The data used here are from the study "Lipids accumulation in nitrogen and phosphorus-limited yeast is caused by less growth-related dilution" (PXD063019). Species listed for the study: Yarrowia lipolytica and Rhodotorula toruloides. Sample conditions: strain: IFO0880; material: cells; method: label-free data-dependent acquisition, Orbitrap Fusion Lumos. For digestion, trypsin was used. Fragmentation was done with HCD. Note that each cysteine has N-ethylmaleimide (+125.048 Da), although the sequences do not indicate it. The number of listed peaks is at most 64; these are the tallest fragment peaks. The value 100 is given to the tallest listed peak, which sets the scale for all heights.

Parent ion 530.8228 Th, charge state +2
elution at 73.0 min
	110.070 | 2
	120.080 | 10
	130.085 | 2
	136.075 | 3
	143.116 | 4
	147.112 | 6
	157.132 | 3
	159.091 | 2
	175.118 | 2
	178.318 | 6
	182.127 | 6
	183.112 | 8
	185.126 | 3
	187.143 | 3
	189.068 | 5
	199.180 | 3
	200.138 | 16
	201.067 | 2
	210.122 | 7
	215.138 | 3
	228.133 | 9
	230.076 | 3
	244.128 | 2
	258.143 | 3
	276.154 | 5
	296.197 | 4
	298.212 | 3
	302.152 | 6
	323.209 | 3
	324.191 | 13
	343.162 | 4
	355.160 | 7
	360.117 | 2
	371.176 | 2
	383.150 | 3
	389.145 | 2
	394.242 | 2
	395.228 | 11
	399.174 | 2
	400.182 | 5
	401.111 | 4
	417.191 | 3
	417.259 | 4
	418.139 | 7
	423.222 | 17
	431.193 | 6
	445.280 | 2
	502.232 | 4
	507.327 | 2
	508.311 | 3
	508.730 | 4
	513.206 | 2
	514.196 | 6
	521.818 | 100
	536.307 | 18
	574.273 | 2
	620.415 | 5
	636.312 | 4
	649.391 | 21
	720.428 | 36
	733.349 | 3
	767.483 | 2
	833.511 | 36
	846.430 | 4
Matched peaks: 147.112 y1, 276.154 y2, 423.222 y3, 536.307 y4, 649.391 y5, 720.428 y6, 833.511 y7, 417.259 y7++, 228.133 b2, 130.085 y1-NH3, 258.143 y2-H2O, 210.122 b2-H2O, 323.209 b3-H2O, 324.191 b3-NH3, 394.242 b4-H2O, 395.228 b4-NH3, 507.327 b5-H2O, 508.311 b5-NH3, 620.415 b6-H2O, 767.483 b7-H2O, 200.138 a2, 521.818 parent-H2O++, 157.132 internal IA-CO, 185.126 internal IA, 298.212 internal IAL, 445.280 internal ALIF, 120.080 imm. F
Peptide candidates:
  QVIALIFEK - 99%
Molecular formula: C51H85N11O13 | Calculated monoisotopic mass: 1059.6328 Da | Precursor error: -1.7 ppm | Explained intensity: 71% | Backbone bonds with an ion: 7 of 8 | Stretches of unproven order: Q1-V2